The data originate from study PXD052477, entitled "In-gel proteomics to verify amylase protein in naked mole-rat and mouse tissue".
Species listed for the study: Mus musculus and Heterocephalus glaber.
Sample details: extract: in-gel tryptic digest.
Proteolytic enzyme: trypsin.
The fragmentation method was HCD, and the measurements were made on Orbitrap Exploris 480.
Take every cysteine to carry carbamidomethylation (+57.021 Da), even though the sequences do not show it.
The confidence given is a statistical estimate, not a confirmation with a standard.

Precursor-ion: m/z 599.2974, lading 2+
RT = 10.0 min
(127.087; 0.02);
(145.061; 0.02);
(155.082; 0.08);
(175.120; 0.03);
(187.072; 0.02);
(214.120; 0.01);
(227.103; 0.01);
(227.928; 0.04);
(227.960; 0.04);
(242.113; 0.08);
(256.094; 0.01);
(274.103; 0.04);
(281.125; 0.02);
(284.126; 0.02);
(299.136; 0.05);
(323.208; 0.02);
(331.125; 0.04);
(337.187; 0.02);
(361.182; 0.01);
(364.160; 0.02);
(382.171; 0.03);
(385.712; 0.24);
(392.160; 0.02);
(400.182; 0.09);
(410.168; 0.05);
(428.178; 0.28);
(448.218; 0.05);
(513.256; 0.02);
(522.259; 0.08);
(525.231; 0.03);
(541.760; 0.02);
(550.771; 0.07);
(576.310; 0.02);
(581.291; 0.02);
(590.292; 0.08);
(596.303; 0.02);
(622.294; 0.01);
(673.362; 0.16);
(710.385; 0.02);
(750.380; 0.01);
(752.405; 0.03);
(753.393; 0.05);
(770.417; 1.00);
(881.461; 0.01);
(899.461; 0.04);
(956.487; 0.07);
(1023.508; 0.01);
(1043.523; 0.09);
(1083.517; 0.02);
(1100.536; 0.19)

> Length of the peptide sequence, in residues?
It contains 12 residues.

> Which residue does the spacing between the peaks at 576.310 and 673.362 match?
The residue matching the gap of 97.052 is proline (P), residue mass 97.053.

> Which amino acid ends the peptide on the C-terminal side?
Residue: arginine (R).

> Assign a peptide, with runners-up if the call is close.
#1 PGSGEPPKSGER | 0.99

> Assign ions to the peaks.
770.417: y7 | 428.178: b5 | 385.712: y7^2 | 1100.536: y11 | 673.362: y6 | 400.182: a5 | 1043.523: y10 | 242.113: b3 | 155.082: b2 | 522.259: y10^2 | 590.292: parent-H2O^2 | 550.771: y11^2 | 956.487: y9 | 448.218: y4 | 299.136: b4 | 753.393: y7-NH3 | 410.168: b5-H2O | 899.461: y8 | 331.125: int(GSGE) | 274.103: int(SGE) | 175.120: y1 | 525.231: b6 | 752.405: y7-H2O | 323.208: int(PPK) | 576.310: y5 | 187.072: int(GE) | 337.187: y6^2 | 145.061: int(GS) | 281.125: b4-H2O | 127.087: a2 | 284.126: int(GEP) | 541.760: y11-H2O^2 | 596.303: int(PPKSGE) | 513.256: y10-H2O^2 | 1083.517: y11-NH3 | 361.182: y3 | 750.380: b8 | 214.120: a3 | 227.103: int(EP) | 256.094: int(SGE-H2O)

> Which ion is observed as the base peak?
The peak at m/z 770.417 is assigned to y7, which represents the last 7 residues (PPKSGER), charge 1+.

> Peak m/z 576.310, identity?
m/z 576.310 is identified as y5, representing the last 5 residues (KSGER), charge 1+.